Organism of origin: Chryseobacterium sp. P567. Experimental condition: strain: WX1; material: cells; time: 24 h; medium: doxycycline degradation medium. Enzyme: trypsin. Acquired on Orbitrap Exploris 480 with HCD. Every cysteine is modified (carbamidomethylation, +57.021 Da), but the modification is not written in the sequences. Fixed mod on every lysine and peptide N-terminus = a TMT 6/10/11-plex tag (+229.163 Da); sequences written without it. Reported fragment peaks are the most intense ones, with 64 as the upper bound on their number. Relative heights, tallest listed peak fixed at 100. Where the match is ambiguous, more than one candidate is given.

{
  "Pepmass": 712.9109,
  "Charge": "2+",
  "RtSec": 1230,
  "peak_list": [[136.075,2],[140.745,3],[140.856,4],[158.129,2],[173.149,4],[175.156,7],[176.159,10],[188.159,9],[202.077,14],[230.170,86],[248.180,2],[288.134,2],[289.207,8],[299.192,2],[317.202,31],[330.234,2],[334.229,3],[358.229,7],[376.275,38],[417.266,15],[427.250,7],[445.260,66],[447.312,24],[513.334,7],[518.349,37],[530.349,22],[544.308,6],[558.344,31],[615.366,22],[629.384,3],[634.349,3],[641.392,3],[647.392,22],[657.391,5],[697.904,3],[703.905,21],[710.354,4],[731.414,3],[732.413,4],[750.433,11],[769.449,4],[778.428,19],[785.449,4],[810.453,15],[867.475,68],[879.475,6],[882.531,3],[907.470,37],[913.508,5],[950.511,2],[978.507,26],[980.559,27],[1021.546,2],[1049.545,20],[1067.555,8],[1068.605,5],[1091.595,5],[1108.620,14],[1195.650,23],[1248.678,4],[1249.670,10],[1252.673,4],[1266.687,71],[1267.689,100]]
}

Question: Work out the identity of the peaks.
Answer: 376.275: y1 | 447.312: y2 | 518.349: y3 | 647.392: y4 | 810.453: y5 | 867.475: y6 | 980.559: y7 | 1108.620: y8 | 317.202: b1 | 445.260: b2 | 558.344: b3 | 615.366: b4 | 778.428: b5 | 907.470: b6 | 978.507: b7 | 1049.545: b8 | 629.384: y4-H2O | 1091.595: y8-NH3 | 427.250: b2-H2O | 289.207: a1 | 417.266: a2 | 530.349: a3 | 750.433: a5 | 879.475: a6 | 950.511: a7 | 1021.546: a8 | 703.905: precursor-H2O 2+ | 136.075: Imm-Y | 230.170: cleaved tag

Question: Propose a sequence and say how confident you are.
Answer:
- SQIGYEAAK (99%)

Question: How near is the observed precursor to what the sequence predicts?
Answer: The calculated m/z is 712.9111, so the error is -0.3 ppm.

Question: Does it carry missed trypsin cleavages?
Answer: None present.